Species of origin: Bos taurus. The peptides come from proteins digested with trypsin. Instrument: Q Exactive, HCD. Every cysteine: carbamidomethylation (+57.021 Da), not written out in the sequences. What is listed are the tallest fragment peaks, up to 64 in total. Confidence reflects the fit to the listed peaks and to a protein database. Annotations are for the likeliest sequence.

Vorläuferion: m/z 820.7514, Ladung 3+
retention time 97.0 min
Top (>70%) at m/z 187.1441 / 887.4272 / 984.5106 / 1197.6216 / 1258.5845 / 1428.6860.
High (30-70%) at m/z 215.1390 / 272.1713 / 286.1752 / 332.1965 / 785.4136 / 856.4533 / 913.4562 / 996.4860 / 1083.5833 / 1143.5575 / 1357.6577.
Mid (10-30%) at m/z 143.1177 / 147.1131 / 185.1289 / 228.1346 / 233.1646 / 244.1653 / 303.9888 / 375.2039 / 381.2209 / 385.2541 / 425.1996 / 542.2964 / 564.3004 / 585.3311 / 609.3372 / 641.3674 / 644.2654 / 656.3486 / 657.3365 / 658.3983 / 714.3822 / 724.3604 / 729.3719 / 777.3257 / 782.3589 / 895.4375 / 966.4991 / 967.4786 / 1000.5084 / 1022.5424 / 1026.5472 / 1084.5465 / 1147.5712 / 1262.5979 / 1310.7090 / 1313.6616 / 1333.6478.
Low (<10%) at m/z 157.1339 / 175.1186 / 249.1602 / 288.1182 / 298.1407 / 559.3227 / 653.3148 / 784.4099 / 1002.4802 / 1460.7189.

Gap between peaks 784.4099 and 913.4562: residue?
The gap amounts to 129.0463; the matching residue is glutamate (E) at residue mass 129.0426.

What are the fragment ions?
y1 at 147.1131; y2 at 244.1653; internal LTA at 286.1752; internal TAD at 288.1182; y3 at 381.2209; b11^2+ at 564.3004; y5 at 609.3372; b6 at 656.3486; b13^2+ at 657.3365; y6 at 724.3604; b8 at 784.4099; y7 at 887.4272; b9-H2O at 895.4375; b9 at 913.4562; y8 at 1000.5084; b10 at 1026.5472; y9 at 1147.5712; y10 at 1262.5979; b13 at 1313.6616; y11 at 1333.6478; b14 at 1460.7189

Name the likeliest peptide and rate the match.
KIEIGDGAELTADFLYDEVHPK (0.99)
Probable co-eluting peptide: LAFLNVQAAEEALPR, charge 2, m/z 821.45; its peaks: y1 at 175.1186; b2 at 185.1289; y2 at 272.1713; b3 at 332.1965; y3 at 385.2541; b5 at 559.3227; y5 at 585.3311; y6 at 714.3822; y7 at 785.4136; y8 at 856.4533; y9 at 984.5106; y10 at 1083.5833; y11 at 1197.6216; y12 at 1310.7090